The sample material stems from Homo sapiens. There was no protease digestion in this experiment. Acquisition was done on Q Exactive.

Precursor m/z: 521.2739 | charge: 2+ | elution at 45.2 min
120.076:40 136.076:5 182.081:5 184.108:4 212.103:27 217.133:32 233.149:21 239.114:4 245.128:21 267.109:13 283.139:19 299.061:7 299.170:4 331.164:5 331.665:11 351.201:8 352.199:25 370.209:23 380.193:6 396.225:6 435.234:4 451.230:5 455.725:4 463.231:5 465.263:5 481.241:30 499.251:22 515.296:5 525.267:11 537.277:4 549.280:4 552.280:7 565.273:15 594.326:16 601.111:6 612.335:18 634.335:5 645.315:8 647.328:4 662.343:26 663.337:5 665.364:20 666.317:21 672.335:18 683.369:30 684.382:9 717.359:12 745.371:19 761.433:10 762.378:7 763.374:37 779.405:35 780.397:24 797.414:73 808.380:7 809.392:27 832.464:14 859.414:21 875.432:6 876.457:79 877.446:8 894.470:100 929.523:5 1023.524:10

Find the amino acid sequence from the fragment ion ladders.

With a charge of 2+, the precursor at m/z 521.2739 amounts to 1040.533 Da as a neutral molecule.

y ladder from the C-terminus, baseline water + proton = 19.018:
y2 233.149: +214.131 = a gap (could be L/I + T, in either order)
y3 370.209: +137.060 = H
y4 499.251: +129.042 = E
y5 612.335: +113.084 = L/I
y6 683.369: +71.034 = A
y7 797.414: +114.045 = N
y8 894.470: +97.056 = P
From the last y ion to the whole peptide (MH+): 147.07 = F

b ladder from the N-terminus, baseline proton = 1.007:
b2 245.128: +244.121 = a gap (could be F + P, or L/I + M, in either order)
b(n) 672.335: +427.207 = a gap (residues unknown)
b(n) 809.392: +137.057 = H
Spacing between the final b ion and MH+ minus water: 214.14 = a gap (could be L/I + T, in either order)

Partial sequence: FPNALEH{214.131}. L stands for leucine or isoleucine, which have the same mass.

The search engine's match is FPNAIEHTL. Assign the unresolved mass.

214.131: TL, 214.132 by calculation
Peptide mass: 1040.529 Da (calculated).

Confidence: 99%
Peak assignments: 184.108 (internal-PN-CO); 212.103 (internal-PN); 217.133 (a2); 233.149 (y2); 239.114 (internal-HT); 245.128 (b2); 267.109 (internal-EH); 283.139 (internal-PNA); 299.170 (internal-NAI); 352.199 (y3-H2O); 370.209 (y3); 380.193 (internal-IEH); 396.225 (internal-PNAI); 451.230 (internal-AIEH); 455.725 (b8 2+); 481.241 (y4-H2O); 499.251 (y4); 525.267 (internal-PNAIE); 594.326 (y5-H2O); 612.335 (y5); 665.364 (y6-H2O); 672.335 (b6); 683.369 (y6); 779.405 (y7-H2O); 797.414 (y7); 809.392 (b7); 876.457 (y8-H2O); 877.446 (y8-NH3); 894.470 (y8)